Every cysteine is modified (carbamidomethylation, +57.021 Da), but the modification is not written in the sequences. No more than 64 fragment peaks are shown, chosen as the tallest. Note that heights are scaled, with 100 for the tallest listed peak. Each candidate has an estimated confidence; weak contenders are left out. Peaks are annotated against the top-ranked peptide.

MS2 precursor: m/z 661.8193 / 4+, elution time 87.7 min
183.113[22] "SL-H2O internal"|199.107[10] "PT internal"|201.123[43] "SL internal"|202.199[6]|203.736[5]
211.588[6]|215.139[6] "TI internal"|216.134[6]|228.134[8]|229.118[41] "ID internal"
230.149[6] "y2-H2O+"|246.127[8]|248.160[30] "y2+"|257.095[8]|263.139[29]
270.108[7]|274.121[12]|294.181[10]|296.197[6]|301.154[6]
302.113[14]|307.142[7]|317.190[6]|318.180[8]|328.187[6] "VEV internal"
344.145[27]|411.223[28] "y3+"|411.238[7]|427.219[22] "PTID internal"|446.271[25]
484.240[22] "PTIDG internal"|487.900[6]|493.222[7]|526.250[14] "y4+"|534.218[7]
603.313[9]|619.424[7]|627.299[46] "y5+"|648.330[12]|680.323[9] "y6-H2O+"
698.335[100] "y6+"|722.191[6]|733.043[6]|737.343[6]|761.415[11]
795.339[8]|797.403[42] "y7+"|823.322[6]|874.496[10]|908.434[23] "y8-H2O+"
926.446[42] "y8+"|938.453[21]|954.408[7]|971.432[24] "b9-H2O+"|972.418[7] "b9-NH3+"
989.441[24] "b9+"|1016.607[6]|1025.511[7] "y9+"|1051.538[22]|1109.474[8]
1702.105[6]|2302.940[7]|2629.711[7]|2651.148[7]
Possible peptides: {"QDHEAAHSLPTIDGFVEVATDYTK": "fairly high, 90%"}
PTMs: none
Molecular formula: C116H174N30O41
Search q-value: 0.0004
Observed mass: 2643.248 Da

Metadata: Proteins were digested with trypsin. Spectra were acquired on Q Exactive.